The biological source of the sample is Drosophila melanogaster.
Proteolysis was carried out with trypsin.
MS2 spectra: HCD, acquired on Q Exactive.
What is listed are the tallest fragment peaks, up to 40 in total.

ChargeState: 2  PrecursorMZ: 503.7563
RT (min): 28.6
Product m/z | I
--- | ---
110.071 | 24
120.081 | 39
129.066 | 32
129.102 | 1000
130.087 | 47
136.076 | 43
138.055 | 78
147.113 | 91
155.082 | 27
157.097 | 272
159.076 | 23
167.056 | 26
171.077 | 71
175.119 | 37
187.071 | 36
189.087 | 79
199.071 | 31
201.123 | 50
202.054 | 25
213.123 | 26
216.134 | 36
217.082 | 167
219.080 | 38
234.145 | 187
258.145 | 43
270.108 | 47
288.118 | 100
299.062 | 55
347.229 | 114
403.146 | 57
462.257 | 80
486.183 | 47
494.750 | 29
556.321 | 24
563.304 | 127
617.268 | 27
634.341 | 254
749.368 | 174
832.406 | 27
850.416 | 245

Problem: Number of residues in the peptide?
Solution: It has 10 residues.

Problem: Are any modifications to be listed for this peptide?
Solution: None to report.

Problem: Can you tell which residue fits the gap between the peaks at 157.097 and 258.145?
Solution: Delta = 101.048; match: threonine (T) (residue mass 101.048).

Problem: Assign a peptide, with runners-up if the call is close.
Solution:
#1 GVTDATDISK: high, 99%

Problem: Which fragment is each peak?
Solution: y1 = 147.113, y2 = 234.145, y3 = 347.229, y4 = 462.257, y5 = 563.304, y6 = 634.341, y7 = 749.368, y8 = 850.416, b2 = 157.097, b3 = 258.145, y1-NH3 = 130.087, y2-H2O = 216.134, y8-H2O = 832.406, a2 = 129.102, parent-H2O++ = 494.750, DA-CO internal = 159.076, DA internal = 187.071, TD-CO internal = 189.087, TD-H2O internal = 199.071, VT internal = 201.123, TD internal = 217.082, TDA-H2O internal = 270.108, TDA internal = 288.118, DATD internal = 403.146

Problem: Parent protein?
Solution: Nucleoporin seh1 (Nup44A, Q7K2X8), residues 251 to 260.

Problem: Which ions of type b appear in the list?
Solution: b2 and b3.